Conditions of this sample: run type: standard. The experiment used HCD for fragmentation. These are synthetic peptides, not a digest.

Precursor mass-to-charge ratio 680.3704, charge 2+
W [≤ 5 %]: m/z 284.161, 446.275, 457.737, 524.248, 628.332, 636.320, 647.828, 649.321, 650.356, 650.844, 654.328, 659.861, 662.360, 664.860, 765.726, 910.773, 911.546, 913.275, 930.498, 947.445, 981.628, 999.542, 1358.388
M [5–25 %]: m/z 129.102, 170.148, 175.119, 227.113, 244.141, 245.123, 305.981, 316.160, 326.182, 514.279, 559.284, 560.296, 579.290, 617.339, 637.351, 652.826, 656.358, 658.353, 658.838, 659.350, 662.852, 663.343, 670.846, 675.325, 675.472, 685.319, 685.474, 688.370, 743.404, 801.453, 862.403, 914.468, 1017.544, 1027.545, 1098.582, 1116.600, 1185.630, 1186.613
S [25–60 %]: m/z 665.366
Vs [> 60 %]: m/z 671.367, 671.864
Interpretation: SRVSELAGNLASR
ID confidence: 0.99
Elemental formula: C55H98N20O20 | Precursor error: -0.3 ppm | Backbone bonds with an ion: 10 of 12 | Neutral mass: 1358.726 Da
Assigned peaks: 671.86 = precursor-NH3²⁺ | 671.37 = precursor-H2O²⁺ | 801.45 = y8 | 559.28 = b5 | 227.11 = b2-NH3 | 1116.60 = y11 | 175.12 = y1 | 688.37 = y7 | 617.34 = y6 | 1017.54 = y10 | 244.14 = b2 | 245.12 = y2-NH3 | 1098.58 = b11 | 914.47 = b9 | 1185.63 = b12 | 326.18 = b3-NH3 | 743.40 = b7 | 1027.55 = b10 | 514.28 = b10²⁺ | 316.16 = y3-NH3 | 930.50 = y9 | 457.74 = b9²⁺ | 628.33 = y12-NH3²⁺ | 446.28 = y4